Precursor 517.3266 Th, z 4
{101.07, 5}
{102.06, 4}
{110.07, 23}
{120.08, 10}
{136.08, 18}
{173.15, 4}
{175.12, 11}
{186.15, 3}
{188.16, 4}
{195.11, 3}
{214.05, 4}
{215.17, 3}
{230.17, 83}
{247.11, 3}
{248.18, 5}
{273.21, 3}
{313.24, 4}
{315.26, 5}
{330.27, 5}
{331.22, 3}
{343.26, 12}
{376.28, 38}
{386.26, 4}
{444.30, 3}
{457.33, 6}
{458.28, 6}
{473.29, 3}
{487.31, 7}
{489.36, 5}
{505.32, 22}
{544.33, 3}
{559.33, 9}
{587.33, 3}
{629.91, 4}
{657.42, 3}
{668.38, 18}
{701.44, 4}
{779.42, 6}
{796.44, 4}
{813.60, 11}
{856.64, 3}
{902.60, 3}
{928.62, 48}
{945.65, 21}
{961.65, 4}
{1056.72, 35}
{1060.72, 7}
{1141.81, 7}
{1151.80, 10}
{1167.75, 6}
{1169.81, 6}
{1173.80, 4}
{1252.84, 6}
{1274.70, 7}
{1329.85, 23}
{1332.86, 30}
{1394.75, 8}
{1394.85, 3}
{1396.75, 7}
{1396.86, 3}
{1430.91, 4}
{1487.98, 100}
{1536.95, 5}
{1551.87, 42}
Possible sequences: {"LLK(+229.16)DK(+229.16)ITQYEK(+229.16)": "high, 99%"}
Modifications: a TMT 6/10/11-plex tag on K3, a TMT 6/10/11-plex tag on K5 and a TMT 6/10/11-plex tag on K11
Precursor error: +0.8 ppm
Share of listed intensity explained: 35%
Backbone bonds with an ion: 6 of 10
From protein: Eukaryotic translation initiation factor 3 subunit J (EIF3J, O75822)
Location: 162-172
Species: Homo sapiens
Ion assignments:
  376.28 y1
  505.32 y2
  668.38 y3
  796.44 y4
  1056.72 b5
  1169.81 b6
  487.31 y2-18
  779.42 y4-17
  1151.80 b6-18
  1252.84 b7-18
  1141.81 a6
  101.07 imm(Q)
  102.06 imm(E)
  136.08 imm(Y)
  230.17 whole tag

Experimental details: Derived from Homo sapiens. Conditions of this sample: strain: iPSC line with NKX2-1 GFP and SFTPC tdTomato reporters; material: iPSC-derived alveolar epithelial type 2 cells; genotype: doxycycline-inducible KRAS G12D in AAVS1; extract: whole proteome; tmt mix: doxycycline vs vehicle. Enzyme: trypsin. The mass spectrometer was Q Exactive HF-X. The software merged each recognised isotope cluster into one peak at charge 1.